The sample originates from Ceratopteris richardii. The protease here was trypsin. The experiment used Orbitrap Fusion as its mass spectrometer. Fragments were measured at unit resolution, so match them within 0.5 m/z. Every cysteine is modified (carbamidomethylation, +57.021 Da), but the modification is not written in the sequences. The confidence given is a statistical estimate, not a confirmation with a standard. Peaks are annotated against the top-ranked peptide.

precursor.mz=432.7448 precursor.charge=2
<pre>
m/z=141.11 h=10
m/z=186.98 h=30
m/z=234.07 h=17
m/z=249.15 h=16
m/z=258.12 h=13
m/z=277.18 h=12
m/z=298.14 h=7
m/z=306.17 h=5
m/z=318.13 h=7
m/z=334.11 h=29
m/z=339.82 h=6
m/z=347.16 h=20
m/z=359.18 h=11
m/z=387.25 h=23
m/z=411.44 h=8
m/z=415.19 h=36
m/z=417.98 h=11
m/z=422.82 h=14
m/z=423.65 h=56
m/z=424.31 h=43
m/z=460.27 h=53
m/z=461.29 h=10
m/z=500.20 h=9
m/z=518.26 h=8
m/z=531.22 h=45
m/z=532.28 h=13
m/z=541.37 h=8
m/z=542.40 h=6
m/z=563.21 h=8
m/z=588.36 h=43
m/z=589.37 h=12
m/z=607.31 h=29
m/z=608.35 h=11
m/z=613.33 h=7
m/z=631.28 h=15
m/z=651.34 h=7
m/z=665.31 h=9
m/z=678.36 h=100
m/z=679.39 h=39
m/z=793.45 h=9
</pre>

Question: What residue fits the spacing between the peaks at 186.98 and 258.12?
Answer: The match is alanine (A): gap 71.14, residue mass 71.04.

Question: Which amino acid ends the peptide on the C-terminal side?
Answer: K, that is, lysine.

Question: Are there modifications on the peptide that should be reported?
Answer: No.

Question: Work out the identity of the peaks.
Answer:
ion	m/z
y2 +SK	234.07
y3 +I	347.16
y4 +L	460.27
y5 +F	607.31
y6 +A	678.36
y6++	339.82
y7 +D	793.45
b2 +AD	186.98
b3 +A	258.12
b5 +FL	518.26
b6 +I	631.28
b5-H2O	500.20
b6-H2O	613.33
precursor-H2O++	423.65
y4 13C	461.29
y5 13C	608.35
y6 13C	679.39

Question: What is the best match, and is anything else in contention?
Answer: ADAFLISK (99%)